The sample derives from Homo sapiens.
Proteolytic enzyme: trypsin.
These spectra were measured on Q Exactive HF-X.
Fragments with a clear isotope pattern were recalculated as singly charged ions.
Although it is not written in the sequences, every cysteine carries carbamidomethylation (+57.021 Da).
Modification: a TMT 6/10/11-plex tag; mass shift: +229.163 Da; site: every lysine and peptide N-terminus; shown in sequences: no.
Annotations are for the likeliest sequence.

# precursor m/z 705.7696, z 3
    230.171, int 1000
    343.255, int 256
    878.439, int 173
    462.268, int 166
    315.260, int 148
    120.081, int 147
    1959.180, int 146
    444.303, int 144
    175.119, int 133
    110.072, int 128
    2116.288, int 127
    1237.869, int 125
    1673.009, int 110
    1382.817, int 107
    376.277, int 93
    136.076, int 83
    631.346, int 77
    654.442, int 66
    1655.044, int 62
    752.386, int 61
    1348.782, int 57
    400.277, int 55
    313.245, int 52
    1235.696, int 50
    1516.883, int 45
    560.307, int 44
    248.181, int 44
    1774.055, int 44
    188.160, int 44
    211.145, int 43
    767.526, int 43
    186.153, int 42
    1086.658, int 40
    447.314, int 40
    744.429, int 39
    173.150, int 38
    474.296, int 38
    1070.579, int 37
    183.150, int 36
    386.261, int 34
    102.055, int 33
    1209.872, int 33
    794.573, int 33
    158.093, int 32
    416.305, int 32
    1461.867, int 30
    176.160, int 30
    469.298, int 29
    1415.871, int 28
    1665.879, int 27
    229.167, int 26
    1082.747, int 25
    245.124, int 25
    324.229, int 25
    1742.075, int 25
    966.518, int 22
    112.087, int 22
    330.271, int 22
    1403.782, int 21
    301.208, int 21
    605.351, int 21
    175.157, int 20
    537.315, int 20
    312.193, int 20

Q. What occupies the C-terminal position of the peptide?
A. Arginine, written R.

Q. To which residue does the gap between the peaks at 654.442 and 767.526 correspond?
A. Observed difference: 113.084. Matching residue: leucine or isoleucine (L/I). Residue mass: 113.084.

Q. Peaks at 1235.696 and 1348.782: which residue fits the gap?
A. Gap of 113.086 observed, consistent with residue mass 113.084 for leucine or isoleucine (L/I).

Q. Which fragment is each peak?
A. 175.12 = y1 +R | 462.27 = y4 +SIS | 878.44 = y8 | 1235.70 = y9 +K | 1348.78 = y10 +L | 1461.87 = y11 +I | 343.26 = b1 +L | 444.30 = b2 +T | 654.44 = b4 +PL | 767.53 = b5 +I | 1237.87 = b7 +LK | 158.09 = y1-17 | 245.12 = y2-17 | 315.26 = a1 | 416.31 = a2 | 1209.87 = a7 | 312.19 = int. TPL | 324.23 = int. PLI | 794.57 = int. PLILK | 112.09 = R-17 immonium | 120.08 = F immonium | 230.17 = intact tag

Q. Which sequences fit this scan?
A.
#1 LTPLILKPFGN(+0.98)SISR (0.98)